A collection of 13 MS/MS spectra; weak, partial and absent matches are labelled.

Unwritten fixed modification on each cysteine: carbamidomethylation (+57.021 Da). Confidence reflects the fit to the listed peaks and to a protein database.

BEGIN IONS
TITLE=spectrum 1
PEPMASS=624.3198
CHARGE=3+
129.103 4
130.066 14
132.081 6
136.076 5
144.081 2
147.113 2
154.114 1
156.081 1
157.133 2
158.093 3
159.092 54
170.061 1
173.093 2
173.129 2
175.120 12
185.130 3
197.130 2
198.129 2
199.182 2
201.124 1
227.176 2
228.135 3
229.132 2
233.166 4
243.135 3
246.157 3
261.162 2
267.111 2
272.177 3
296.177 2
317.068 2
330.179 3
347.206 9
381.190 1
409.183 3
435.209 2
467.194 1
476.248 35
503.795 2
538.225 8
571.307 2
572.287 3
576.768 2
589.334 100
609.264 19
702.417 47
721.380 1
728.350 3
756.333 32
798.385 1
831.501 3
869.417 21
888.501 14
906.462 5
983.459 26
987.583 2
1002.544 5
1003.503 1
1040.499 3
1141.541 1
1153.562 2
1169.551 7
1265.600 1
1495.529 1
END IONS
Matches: {"AAEHEAFLNWLLETAR": "secure"}
Matched intensity: 83%
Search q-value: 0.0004
Species: Enterobacter cloacae
Measured neutral mass: 1869.938 Da
Fragment assignments: y5 at 589.334; W immonium at 159.092; y6 at 702.417; y4 at 476.248; b7 at 756.333; b9 at 983.459; b8 at 869.417; b6 at 609.264; y7 at 888.501; y1 at 175.120; y3 at 347.206; b5 at 538.225; b10 at 1169.551; y8 at 1002.544; internal FL-CO at 233.166; internal LN at 228.135; y1-NH3 at 158.093; y3-NH3 at 330.179; b4 at 409.183; y2 at 246.157; internal LE at 243.135; b10-NH3²⁺ at 576.768; internal EH at 267.111; internal TA at 173.093; internal LL-CO at 199.182; y2-NH3 at 229.132; internal FL at 261.162; internal LL at 227.176; b8²⁺ at 435.209; b11-NH3 at 1265.600; a10 at 1141.541; internal AEHE at 467.194; a4 at 381.190

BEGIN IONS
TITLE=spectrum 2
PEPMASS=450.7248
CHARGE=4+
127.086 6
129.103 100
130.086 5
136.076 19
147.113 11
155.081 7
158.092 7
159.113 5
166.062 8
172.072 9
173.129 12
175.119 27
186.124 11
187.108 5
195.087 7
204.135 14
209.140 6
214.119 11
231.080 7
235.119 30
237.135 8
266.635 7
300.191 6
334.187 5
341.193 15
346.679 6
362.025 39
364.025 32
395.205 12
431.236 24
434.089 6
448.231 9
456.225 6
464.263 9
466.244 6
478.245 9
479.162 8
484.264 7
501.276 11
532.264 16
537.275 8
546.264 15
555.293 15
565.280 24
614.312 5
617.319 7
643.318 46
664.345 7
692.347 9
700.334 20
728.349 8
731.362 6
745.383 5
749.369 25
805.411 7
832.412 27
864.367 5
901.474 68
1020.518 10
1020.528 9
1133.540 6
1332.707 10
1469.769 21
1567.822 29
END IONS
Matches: {"KNHSTVDSVSNVHYGR": "probable"}
Matched intensity: 16%
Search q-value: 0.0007
Species: Enterobacter cloacae
Measured neutral mass: 1798.870 Da
Fragment assignments: y7 at 832.412; y1 at 175.119; Y immonium at 136.076; y4 at 532.264; y3 at 395.205; y6-NH3 at 728.349; y1-NH3 at 158.092; y4²⁺ at 266.635; y8²⁺ at 466.244; y10 at 1133.540; y6 at 745.383; b6²⁺ at 334.187; y5-NH3 at 614.312

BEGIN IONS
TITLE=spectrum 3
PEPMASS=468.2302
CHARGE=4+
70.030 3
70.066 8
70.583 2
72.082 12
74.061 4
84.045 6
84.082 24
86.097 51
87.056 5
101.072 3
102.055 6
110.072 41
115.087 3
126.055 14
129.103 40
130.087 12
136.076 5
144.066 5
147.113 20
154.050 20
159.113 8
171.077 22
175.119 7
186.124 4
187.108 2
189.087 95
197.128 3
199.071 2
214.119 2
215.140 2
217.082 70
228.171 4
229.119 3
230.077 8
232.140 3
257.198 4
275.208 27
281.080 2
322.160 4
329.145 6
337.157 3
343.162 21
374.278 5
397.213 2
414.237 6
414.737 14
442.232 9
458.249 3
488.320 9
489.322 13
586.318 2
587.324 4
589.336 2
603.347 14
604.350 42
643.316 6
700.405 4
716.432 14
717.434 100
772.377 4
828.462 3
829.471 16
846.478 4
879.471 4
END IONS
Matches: {"AADLVDALGQENNPEWK": "uncertain"}
Measured neutral mass: 1868.892 Da
Fragment assignments: L/I immonium at 86.097; y1-H2O at 129.103; K-NH3 immonium at 84.082; y1 at 147.113; V immonium at 72.082; y1-NH3 at 130.087; P immonium at 70.066; E immonium at 102.055; E-H2O immonium at 84.045; y11²⁺ at 643.316; N immonium at 87.056; y1²⁺ at 74.061; a2 at 115.087; Q immonium at 101.072; y5²⁺ at 337.157

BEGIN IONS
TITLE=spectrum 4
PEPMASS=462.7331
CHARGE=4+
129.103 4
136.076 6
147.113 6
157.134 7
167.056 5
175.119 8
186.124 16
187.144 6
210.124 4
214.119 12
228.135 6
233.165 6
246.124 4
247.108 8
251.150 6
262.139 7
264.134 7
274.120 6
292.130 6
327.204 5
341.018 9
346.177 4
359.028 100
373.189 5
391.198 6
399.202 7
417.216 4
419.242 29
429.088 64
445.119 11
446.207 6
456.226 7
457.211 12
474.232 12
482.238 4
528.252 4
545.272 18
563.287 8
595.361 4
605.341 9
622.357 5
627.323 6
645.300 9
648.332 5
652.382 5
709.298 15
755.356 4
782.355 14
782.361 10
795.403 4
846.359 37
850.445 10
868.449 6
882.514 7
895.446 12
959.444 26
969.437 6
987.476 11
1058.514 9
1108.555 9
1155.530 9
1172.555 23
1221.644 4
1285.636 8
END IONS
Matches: {"QYVTALNVIHYM[Oxidation]HDK": "secure"}
Matched intensity: 39%
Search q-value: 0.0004
Measured neutral mass: 1846.903 Da
Fragment assignments: y6 at 846.359; y7 at 959.444; y9 at 1172.555; b5-H2O at 545.272; y5 at 709.298; b4-H2O at 474.232; y7-CH4SO at 895.446; y6-CH4SO at 782.361; y5-CH4SO at 645.300; y8 at 1058.514; y9-NH3 at 1155.530; y9-CH4SO at 1108.555; y10 at 1285.636; b5 at 563.287; y3 at 399.202; a2 at 264.134; y2 at 262.139; b2-H2O at 274.120; b2 at 292.130; b3 at 391.198; Y immonium at 136.076; y1 at 147.113; internal LNV at 327.204; b3-H2O at 373.189; y1-H2O at 129.103; y4-CH4SO at 482.238; y10-CH4SO at 1221.644

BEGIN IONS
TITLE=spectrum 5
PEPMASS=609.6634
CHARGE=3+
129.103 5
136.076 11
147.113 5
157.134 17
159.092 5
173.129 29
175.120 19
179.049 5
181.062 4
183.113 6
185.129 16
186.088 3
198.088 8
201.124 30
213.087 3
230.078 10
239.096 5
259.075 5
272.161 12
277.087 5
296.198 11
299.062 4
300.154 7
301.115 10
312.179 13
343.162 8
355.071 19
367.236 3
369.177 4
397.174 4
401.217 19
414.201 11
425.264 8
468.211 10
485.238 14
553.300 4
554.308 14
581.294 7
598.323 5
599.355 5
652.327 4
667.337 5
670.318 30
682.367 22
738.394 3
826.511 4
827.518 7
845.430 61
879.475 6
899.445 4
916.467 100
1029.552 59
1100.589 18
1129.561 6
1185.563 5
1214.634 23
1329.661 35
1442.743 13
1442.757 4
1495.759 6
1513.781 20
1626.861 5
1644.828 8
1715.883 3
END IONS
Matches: {"ISIALDNALAYQEIHR": "secure"}
Matched intensity: 73%
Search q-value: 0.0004
Measured neutral mass: 1825.968 Da
Fragment assignments: y7 at 916.467; y6 at 845.430; y8 at 1029.552; y11 at 1329.661; b2 at 201.124; a2 at 173.129; y10 at 1214.634; y5 at 682.367; y13 at 1513.781; y1 at 175.120; y9 at 1100.589; internal IA-CO at 157.134; internal IA at 185.129; y4 at 554.308; y2 at 312.179; y12 at 1442.743; internal SIA at 272.161; b3-H2O at 296.198; Y immonium at 136.076; internal ALDN at 414.201; internal DNA at 301.115; internal DN at 230.078; internal LDN at 343.162; y3 at 425.264; internal ALD at 300.154; y13-H2O at 1495.759; b2-H2O at 183.113; y14 at 1626.861; y7-NH3 at 899.445; b4-H2O at 367.236; internal NA at 186.088

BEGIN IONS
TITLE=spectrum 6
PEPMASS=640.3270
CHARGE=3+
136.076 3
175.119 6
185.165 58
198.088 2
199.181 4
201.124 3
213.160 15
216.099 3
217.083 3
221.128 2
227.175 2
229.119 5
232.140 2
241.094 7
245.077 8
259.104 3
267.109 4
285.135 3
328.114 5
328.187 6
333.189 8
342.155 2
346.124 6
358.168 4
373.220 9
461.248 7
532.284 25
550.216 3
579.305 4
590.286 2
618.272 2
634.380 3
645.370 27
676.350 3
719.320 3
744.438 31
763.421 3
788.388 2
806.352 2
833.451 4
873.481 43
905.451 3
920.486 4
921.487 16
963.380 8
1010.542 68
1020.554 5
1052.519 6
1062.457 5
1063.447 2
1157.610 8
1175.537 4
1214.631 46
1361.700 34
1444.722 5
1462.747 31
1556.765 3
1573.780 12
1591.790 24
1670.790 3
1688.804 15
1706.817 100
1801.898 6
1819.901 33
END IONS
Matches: {"VLDETFGFHEVIAQTGR": "secure"}
Matched intensity: 84%
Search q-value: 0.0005
Measured neutral mass: 1917.959 Da
Fragment assignments: y15 at 1706.817; y9 at 1010.542; a2 at 185.165; y11 at 1214.631; y8 at 873.481; y12 at 1361.700; y16 at 1819.901; y13 at 1462.747; y7 at 744.438; y6 at 645.370; y5 at 532.284; y14 at 1591.790; y15-H2O at 1688.804; b2 at 213.160; y14-H2O at 1573.780; y10 at 1157.610; internal DE at 245.077; y3 at 333.189; y4 at 461.248; internal DET at 346.124; y1 at 175.119; y16-H2O at 1801.898; b3 at 328.187; internal DET-H2O at 328.114; internal LD at 229.119; internal HE at 267.109; internal AQTG at 358.168; y10²⁺ at 579.305; b10 at 1175.537; internal DE-CO at 217.083; internal FH at 285.135; internal LD-CO at 201.124; y2 at 232.140; internal GFH at 342.155

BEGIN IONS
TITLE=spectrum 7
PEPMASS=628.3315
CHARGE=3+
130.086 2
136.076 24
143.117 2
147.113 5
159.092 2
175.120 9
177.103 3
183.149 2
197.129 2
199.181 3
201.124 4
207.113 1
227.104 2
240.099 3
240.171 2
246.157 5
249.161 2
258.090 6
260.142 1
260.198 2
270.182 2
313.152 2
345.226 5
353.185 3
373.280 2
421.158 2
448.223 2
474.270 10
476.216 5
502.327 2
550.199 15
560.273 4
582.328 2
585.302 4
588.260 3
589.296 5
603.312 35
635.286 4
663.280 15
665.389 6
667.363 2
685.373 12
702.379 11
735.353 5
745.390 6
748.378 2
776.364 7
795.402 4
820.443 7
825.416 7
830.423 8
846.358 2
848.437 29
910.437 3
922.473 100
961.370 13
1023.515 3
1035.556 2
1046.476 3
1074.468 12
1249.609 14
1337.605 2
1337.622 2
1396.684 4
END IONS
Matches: {"MKLPGSAYIPCYEIIK": "secure"}
Matched intensity: 58%
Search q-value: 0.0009
Measured neutral mass: 1881.973 Da
Fragment assignments: y7 at 922.473; b8 at 848.437; Y immonium at 136.076; internal PCYEI at 663.280; internal PCYE at 550.199; b7 at 685.373; b8-H2O at 830.423; y6 at 825.416; a8 at 820.443; internal PCYEII at 776.364; y5 at 665.389; internal PC at 258.090; internal PGSAYI at 589.296; y1 at 147.113; internal PGSAY at 476.216; y12-NH3 at 1396.684; y1-NH3 at 130.086; internal PCY at 421.158; y2 at 260.198; y4 at 502.327; internal PGSA at 313.152; y8 at 1035.556; b7-H2O at 667.363; y3 at 373.280; b2 at 260.142

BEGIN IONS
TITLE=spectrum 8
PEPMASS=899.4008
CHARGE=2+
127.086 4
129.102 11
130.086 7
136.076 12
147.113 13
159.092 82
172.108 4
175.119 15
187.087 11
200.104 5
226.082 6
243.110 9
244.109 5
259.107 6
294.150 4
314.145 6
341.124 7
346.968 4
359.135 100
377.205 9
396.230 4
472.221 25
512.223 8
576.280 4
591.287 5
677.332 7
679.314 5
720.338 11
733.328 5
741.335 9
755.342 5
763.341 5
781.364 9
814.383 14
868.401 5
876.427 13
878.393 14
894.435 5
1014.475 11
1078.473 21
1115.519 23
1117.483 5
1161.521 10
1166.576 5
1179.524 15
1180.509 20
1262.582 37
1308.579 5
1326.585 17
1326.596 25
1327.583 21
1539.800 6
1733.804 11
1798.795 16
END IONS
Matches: {"DGWLFTAEHTQSMM[Oxidation]K": "probable", "DGWLFTAEHTQSM[Oxidation]MK": "outside chance"}
Matched intensity: 69%
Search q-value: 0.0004
Species: Enterobacter cloacae
Measured neutral mass: 1796.787 Da
Fragment assignments (best match): b3 at 359.135; W immonium at 159.092; y11-CH4SO at 1262.582; b4 at 472.221; y10-CH4SO at 1115.519; y9 at 1078.473; y11 isotope at 1327.583; y10 isotope at 1180.509; y11 at 1326.585; y10 at 1179.524; y7-CH4SO at 814.383; y7 at 878.393; y1 at 147.113; y9-CH4SO at 1014.475; y1-H2O at 129.102; b6 at 720.338; y10-H2O at 1161.521; y6 at 741.335; y4 at 512.223; b3-H2O at 341.124; y6-CH4SO at 677.332; y1-NH3 at 130.086; y11-H2O at 1308.579; internal GW at 244.109; y2 at 294.150; y5-CH4SO at 576.280

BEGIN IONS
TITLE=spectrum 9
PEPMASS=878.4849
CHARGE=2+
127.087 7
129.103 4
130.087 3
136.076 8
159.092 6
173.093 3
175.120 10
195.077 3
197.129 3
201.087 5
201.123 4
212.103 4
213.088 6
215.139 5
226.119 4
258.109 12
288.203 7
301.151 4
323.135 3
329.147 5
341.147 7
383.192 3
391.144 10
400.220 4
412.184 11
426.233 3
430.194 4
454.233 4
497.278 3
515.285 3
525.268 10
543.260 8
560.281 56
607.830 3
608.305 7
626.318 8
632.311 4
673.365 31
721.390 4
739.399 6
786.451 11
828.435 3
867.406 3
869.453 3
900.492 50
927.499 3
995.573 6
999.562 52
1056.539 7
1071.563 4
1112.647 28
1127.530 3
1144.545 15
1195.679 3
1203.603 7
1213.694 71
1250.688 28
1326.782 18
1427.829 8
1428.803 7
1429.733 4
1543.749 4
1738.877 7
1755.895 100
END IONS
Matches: {"AEGATITLVNILPNSSR": "secure"}
Matched intensity: 57%
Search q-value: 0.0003
Measured neutral mass: 1754.955 Da
Fragment assignments: y11 at 1213.694; y5 at 560.281; y9 at 999.562; y8 at 900.492; y6 at 673.365; y10 at 1112.647; y12 at 1326.782; b3 at 258.109; y7 at 786.451; b5-H2O at 412.184; y1 at 175.120; b6-H2O at 525.268; y13 at 1427.829; b7-H2O at 626.318; b8-H2O at 739.399; b2 at 201.087; internal TI at 215.139; b4 at 329.147; b5 at 430.194; internal PN at 212.103; a4 at 301.151; a2 at 173.093; internal TI-H2O at 197.129; y11-H2O at 1195.679

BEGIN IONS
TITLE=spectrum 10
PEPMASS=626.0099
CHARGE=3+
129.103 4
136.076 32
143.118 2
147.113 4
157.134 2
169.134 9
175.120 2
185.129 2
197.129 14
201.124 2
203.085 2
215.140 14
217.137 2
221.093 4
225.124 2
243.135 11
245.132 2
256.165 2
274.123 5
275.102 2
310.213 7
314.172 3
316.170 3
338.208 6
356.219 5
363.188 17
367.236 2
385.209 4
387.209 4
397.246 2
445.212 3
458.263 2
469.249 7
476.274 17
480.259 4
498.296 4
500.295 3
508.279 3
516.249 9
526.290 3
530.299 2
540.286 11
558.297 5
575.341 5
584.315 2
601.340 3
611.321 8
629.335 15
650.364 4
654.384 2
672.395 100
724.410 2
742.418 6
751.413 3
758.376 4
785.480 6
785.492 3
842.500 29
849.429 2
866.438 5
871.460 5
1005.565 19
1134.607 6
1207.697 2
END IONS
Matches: {"EIIMAALEYGLPVISEK": "secure"}
Matched intensity: 88%
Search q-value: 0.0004
Species: Enterobacter cloacae
Measured neutral mass: 1875.008 Da
Fragment assignments: y6 at 672.395; Y immonium at 136.076; y8 at 842.500; y9 at 1005.565; y4 at 476.274; y3 at 363.188; b6 at 629.335; internal PV at 197.129; a2 at 215.140; b5-H2O at 540.286; b2 at 243.135; internal PV-CO at 169.134; b6-H2O at 611.321; internal LPV at 310.213; b4-H2O at 469.249; b3-H2O at 338.208; b7 at 742.418; y10 at 1134.607; y7 at 785.480; y5 at 575.341; b8 at 871.460; b5 at 558.297; b3 at 356.219; internal MAA at 274.123; internal AALE at 385.209; internal IMAA at 387.209; y1-H2O at 129.103; y1 at 147.113; internal YG at 221.093; a6 at 601.340; internal PVISE at 526.290; internal IMA at 316.170; internal ALE at 314.172; internal PVIS at 397.246; b7-H2O at 724.410; internal AL at 185.129; internal AL-CO at 157.134; a5 at 530.299; internal IM at 245.132; y6-H2O at 654.384; internal IS at 201.124; internal IM-CO at 217.137; internal MA at 203.085; b2-H2O at 225.124; internal GLPV at 367.236; y4-H2O at 458.263; internal AAL at 256.165

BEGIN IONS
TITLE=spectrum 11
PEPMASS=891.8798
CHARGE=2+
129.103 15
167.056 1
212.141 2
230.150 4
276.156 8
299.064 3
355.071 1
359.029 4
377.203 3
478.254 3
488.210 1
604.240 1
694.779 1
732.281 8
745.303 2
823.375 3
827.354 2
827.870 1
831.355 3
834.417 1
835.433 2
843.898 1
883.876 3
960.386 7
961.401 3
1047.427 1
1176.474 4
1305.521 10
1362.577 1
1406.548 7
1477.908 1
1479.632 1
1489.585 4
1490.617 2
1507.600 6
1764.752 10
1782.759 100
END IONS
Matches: {"TRDDEDVESEETTKE": "secure"}
Matched intensity: 76%
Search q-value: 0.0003
Species: Enterobacter cloacae
Measured neutral mass: 1781.745 Da
Fragment assignments: precursor at 1782.759; b11 at 1305.521; b6 at 732.281; y2 at 276.156; b12 at 1406.548; b8 at 960.386; b13 at 1507.600; b13-H2O at 1489.585; b10 at 1176.474; b8 isotope at 961.401; b7 at 831.355; y7 at 823.375; y4 at 478.254; y3 at 377.203; b13-NH3 at 1490.617; b13-H2O²⁺ at 745.303; b12-H2O²⁺ at 694.779; b9 at 1047.427; b4 at 488.210

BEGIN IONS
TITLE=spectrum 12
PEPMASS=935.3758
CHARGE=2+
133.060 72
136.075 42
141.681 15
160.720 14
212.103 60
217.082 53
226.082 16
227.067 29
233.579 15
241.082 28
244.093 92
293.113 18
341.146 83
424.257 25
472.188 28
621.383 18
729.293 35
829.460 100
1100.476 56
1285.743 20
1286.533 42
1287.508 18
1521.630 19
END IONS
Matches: {"DQPNEMEQKNEYEES": "probable"}
Matched intensity: 62%
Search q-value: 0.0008
Species: Enterobacter cloacae
Measured neutral mass: 1868.737 Da
Fragment assignments: b2 at 244.093; b3 at 341.146; internal PN at 212.103; b9 at 1100.476; y2-H2O at 217.082; Y immonium at 136.075; y10 at 1286.533; internal PNEMEQ at 729.293; b2-NH3 at 227.067; internal PNEM at 472.188; internal EY at 293.113; b2-H2O at 226.082

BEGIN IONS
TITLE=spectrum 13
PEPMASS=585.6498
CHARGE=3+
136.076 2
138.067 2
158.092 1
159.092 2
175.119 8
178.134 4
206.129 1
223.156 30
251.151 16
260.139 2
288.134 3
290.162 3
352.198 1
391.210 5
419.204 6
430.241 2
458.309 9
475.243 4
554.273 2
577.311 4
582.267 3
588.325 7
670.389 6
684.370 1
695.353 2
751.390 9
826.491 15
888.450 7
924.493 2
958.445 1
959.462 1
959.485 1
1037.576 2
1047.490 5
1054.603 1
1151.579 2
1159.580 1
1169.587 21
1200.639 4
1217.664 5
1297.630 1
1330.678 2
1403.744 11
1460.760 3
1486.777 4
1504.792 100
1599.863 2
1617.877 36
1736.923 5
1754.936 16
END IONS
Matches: {"HITWYLDRPDVLAR": "secure"}
Matched intensity: 72%
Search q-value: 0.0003
Measured neutral mass: 1753.928 Da
Fragment assignments: y12 at 1504.792; y13 at 1617.877; a2 at 223.156; precursor at 1754.936; b2 at 251.151; y7 at 826.491; y11 at 1403.744; y4 at 458.309; y1 at 175.119; y6 at 670.389; y10 at 1217.664; y12-H2O at 1486.777; y10-NH3 at 1200.639; internal TW at 288.134; y8-NH3 at 924.493; internal TW-CO at 260.139; y13-H2O at 1599.863; Y immonium at 136.076; y9-NH3 at 1037.576; W immonium at 159.092; y9 at 1054.603; y1-NH3 at 158.092; b3 at 352.198; b10 at 1297.630

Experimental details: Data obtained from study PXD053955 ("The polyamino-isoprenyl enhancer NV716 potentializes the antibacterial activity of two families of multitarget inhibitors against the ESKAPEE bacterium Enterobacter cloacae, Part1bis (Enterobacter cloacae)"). Sampled organism(s): Enterobacter cloacae. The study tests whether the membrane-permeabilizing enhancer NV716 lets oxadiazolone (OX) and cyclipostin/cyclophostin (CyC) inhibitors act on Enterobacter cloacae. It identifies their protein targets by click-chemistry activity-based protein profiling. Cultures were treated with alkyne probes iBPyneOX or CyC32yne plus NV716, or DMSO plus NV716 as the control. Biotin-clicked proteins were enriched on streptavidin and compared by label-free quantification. Peptides were produced with trypsin as the protease. Spectra were acquired on Q Exactive Plus. These are deconvoluted peaks, so an ion of higher charge, the precursor included, can appear at its 1+ m/z.